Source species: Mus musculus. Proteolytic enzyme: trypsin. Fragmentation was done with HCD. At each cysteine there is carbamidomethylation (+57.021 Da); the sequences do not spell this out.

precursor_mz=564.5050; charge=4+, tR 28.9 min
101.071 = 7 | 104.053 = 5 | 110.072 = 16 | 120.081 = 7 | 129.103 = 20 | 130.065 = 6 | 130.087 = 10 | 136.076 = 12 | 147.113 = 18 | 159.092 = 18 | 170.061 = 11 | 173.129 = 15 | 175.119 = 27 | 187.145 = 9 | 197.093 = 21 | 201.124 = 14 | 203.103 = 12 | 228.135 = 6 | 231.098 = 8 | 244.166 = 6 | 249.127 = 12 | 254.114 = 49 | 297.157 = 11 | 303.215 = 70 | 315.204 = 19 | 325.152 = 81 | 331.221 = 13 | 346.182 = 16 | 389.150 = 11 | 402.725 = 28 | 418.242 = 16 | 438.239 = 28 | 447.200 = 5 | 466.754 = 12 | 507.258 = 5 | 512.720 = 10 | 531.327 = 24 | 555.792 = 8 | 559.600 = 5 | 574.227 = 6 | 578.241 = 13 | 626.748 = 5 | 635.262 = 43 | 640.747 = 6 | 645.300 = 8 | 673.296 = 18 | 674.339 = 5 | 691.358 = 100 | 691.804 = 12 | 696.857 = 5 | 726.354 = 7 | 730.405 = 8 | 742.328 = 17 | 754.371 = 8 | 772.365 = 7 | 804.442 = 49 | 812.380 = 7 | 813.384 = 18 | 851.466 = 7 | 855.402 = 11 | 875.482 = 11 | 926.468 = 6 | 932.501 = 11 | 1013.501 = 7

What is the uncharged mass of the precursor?
Using (m/z − 1.00728) × 4, the mass is 2253.991 Da.

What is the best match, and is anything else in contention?
TYHDGVVTINMMCAESN(deam)RR
Reliability: 0.98

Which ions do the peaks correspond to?
m/z 175.119: y1
m/z 331.221: y2
m/z 447.200: y7²⁺
m/z 512.720: y8²⁺
m/z 578.241: y9²⁺
m/z 635.262: y10²⁺
m/z 691.804: y11²⁺
m/z 742.328: y12²⁺
m/z 574.227: b5
m/z 673.296: b6
m/z 772.365: b7
m/z 645.300: y5-NH3
m/z 626.748: y10-NH3²⁺
m/z 855.402: b8-H2O
m/z 104.053: immonium M
m/z 110.072: immonium H
m/z 136.076: immonium Y

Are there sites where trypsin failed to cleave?
After R18; 1 in total.

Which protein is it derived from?
Complement factor D (Cfd, P03953), residues 184 to 202.